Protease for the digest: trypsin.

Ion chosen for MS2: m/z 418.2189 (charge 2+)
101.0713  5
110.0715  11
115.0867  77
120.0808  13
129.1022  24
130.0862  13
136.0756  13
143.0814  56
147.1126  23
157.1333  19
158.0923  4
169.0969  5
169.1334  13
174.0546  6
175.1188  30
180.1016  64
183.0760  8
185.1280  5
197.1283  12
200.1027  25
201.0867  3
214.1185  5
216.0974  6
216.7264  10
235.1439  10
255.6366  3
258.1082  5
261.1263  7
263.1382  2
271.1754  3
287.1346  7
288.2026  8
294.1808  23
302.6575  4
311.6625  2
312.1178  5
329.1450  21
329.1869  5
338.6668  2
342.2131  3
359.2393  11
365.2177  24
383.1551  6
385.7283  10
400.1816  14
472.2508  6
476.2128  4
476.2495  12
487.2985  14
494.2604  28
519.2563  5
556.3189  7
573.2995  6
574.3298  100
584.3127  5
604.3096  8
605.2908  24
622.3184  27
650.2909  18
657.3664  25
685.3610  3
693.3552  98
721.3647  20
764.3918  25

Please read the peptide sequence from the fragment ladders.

A precursor at m/z 418.2189 with charge 2+ means a neutral mass of 834.423 Da.

y series read C-terminus first; origin at water plus a proton (19.018):
y1 147.1126: +128.0948 = K
y2 294.1808: +147.0682 = F
y3 365.2177: +71.0369 = A
y4 494.2604: +129.0427 = E
y5 622.3184: +128.0580 = Q
y6 693.3552: +71.0368 = A
y7 764.3918: +71.0366 = A
Intact peptide (MH+) less the final y ion: 71.04 = A

b series from the N-terminal end, starting value H+ (1.007):
b2 143.0814: +142.0741 = a gap consistent with A + A
b3 214.1185: +71.0371 = A

The sequence assigned to this spectrum is AAAQEAFK, and its computed mass is 834.424 Da.

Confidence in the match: 0.99
Assignments: 101.07 = Imm-Q, 115.09 = a2, 120.08 = Imm-F, 129.10 = y1-18, 130.09 = y1-17, 143.08 = b2, 147.11 = y1, 183.08 = internal EA-18, 200.10 = internal AQ, 201.09 = internal EA, 214.12 = b3, 258.11 = internal QE, 294.18 = y2, 302.66 = y5-18^2, 311.66 = y5^2, 329.15 = internal AQE, 338.67 = y6-17^2, 365.22 = y3, 400.18 = internal AAQE, 476.21 = internal QEAF, 476.25 = y4-18, 494.26 = y4, 604.31 = y5-18, 605.29 = y5-17, 622.32 = y5, 693.36 = y6, 764.39 = y7